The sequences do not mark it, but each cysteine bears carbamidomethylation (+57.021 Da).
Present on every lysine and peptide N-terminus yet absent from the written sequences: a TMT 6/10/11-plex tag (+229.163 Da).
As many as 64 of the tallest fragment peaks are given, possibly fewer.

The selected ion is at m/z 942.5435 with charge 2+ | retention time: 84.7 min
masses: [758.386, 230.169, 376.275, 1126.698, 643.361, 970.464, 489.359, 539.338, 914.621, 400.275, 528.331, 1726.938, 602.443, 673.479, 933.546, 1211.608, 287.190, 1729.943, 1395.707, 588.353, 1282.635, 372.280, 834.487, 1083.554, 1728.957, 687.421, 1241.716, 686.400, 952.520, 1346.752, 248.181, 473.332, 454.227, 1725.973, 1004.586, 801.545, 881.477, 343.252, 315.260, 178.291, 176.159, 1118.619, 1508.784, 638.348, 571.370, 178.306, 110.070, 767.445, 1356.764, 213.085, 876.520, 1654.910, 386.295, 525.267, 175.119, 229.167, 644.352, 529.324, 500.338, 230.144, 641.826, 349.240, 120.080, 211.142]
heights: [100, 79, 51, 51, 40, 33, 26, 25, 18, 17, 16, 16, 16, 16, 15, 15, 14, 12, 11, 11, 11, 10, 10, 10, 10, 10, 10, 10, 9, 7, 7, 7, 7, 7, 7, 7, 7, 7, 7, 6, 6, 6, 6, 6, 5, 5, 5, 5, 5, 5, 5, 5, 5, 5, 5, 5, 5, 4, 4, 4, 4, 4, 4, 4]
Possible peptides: {"GLQDDPDLQALLK": 0.99}
PTMs: only the fixed ones
Formula: C78[13C]8H144N18[15N]2O26
Calculated mass: 1883.0770 Da
Bonds covered: 11 of 12
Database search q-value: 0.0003
Protein match: 1-phosphatidylinositol 4,5-bisphosphate phosphodiesterase delta-1 (Plcd1, Q8R3B1)
Protein positions: 12-24
Observed mass: 1883.072 Da
Peptide ends: one end was not made by the enzyme
Order not shown by the fragments: P6-D7
Peak assignments:
- int(DP), 213.09
- cleaved tag, 230.17
- b1, 287.19
- a2, 372.28
- y1, 376.28
- b2, 400.28
- int(PDLQ), 454.23
- y2, 489.36
- a3, 500.34
- int(PDLQA), 525.27
- b3, 528.33
- y3, 602.44
- int(PDLQAL), 638.35
- b4, 643.36
- y4, 673.48
- b5, 758.39
- y5, 801.55
- y6, 914.62
- parent-H2O 2+, 933.55
- b7, 970.46
- b8, 1083.55
- y8, 1126.70
- b9, 1211.61
- y9, 1241.72
- b10, 1282.64
- y10, 1356.76

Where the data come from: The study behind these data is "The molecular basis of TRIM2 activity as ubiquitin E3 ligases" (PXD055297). Organisms in this study: Homo sapiens and Mus musculus. The sample: method: TMT isobaric labelling, high pH reversed-phase fractionation, nanoLC-MS/MS DDA; fraction: fraction 11. Protease for the digest: trypsin. The fragmentation method was HCD.